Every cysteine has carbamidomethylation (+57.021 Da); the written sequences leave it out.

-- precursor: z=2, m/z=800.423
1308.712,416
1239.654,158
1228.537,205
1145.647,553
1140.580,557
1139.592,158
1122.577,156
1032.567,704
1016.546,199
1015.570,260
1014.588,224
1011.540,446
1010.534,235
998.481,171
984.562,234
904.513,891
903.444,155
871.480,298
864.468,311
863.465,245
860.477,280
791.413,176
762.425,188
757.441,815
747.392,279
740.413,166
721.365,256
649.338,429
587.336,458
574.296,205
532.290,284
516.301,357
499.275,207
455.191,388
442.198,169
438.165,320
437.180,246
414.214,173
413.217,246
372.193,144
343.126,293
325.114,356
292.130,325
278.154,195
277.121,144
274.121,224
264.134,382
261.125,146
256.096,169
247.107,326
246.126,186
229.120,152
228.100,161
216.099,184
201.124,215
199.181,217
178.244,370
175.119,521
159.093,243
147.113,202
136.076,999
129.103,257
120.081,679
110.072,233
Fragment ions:
120.081  F immonium
136.076  Y immonium
175.119  y1+
264.134  a2+
274.121  b2-H2O+
292.130  b2+
437.180  b3-H2O+
438.165  b3-NH3+
455.191  b3+
499.275  y4-NH3+
516.301  y4+
587.336  y5+
740.413  y7-NH3+
757.441  y7+
791.413  precursor-H2O++
904.513  y8+
1032.567  y9+
1145.647  y10+
1308.712  y11+
Potential peptides:
* QYYLQFGIAPMIR (0.99)
PTMs: none
Source protein: DsrC-like protein (Moth_1632, Q2RI05)
Protein positions: 55-67
Precursor neutral mass: 1598.831 Da
Residues whose order the peaks leave open: Q1-Y2, G7-I8, P10-I12
Likely interfering peptide: DGTSVEFTIGSNIMK/2 at m/z 799.89, with y1+ 147.113, y2+ 278.154, y6+ 649.338, y7+ 762.425, y8+ 863.465, y9+ 1010.534

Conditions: The sample under study is from Moorella thermoacetica ATCC 39073. Conditions of this sample: strain: ATCC 39073. Digestion: trypsin. Peptides were fragmented with HCD and the spectra were recorded on Orbitrap Fusion Lumos.